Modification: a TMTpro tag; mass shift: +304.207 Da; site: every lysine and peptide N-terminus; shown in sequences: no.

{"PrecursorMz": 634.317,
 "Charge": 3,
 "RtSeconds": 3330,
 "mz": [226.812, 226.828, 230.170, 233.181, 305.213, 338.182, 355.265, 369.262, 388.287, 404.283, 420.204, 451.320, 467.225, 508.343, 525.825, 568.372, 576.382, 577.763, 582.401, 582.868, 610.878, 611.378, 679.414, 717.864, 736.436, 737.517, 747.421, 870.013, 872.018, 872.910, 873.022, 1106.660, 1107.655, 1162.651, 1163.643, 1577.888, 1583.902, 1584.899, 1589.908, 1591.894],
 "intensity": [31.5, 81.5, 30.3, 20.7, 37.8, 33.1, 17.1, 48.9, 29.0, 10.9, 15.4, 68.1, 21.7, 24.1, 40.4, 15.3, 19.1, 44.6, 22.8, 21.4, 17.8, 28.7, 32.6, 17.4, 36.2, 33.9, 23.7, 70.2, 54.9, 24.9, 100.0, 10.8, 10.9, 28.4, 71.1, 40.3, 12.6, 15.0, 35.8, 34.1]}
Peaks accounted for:
* 338.182 = y2
* 467.225 = y3
* 420.204 = y6^2
* 577.763 = y8^2
* 747.421 = b4
* 717.864 = b9^2
* 305.213 = whole tag
Peptide call: EVVDWETRN[Deamidated]EYR
Assignment confidence: 50%
Neutral mass: 1899.929 Da

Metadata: The proteins had been digested by trypsin. Acquisition instrument: Orbitrap Fusion Lumos.